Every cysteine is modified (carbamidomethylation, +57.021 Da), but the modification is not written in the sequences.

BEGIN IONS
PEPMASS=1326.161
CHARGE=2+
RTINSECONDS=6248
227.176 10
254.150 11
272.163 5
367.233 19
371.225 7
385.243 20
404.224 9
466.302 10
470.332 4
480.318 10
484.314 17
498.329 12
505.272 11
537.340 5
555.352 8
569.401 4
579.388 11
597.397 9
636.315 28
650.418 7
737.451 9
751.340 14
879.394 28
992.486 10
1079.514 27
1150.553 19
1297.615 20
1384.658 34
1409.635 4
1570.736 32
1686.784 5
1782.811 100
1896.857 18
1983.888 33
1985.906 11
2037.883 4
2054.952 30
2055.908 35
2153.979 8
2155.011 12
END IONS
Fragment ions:
  404.224 y3 +TQR
  505.272 y4 +T
  636.315 y5 +M
  751.340 y6 +D
  879.394 y7 +Q
  992.486 y8 +I
  1079.514 y9 +S
  1150.553 y10 +A
  1297.615 y11 +F
  1384.658 y12 +S
  1570.736 y13 +W
  1782.811 y15 +PD
  1896.857 y16 +N
  1983.888 y17 +S
  2054.952 y18 +A
  2153.979 y19 +V
  227.176 b2 +LL
  385.243 b4 +GT
  498.329 b5 +L
  597.397 b6 +V
  2037.883 y18-NH3
  367.233 b4-H2O
  480.318 b5-H2O
  579.388 b6-H2O
  650.418 b7-H2O
  737.451 b8-H2O
  470.332 a5
  569.401 a6
ID: LLGTLVASNPDWSFASIQDMTTQR
Conf.: confident, 99%
Modified residues: none; Elemental formula: C116H183N31O38S; Share of listed intensity explained: 81%; Bond coverage: 18 of 23; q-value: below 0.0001; Protein: General secretion pathway protein C (gspC, Q1D9D9); Protein positions: 117-140

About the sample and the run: Derived from Myxococcus xanthus DK 1622. Sample conditions: strain: DK1622 derivative. Digestion was done with trypsin. Acquisition was done on Q Exactive.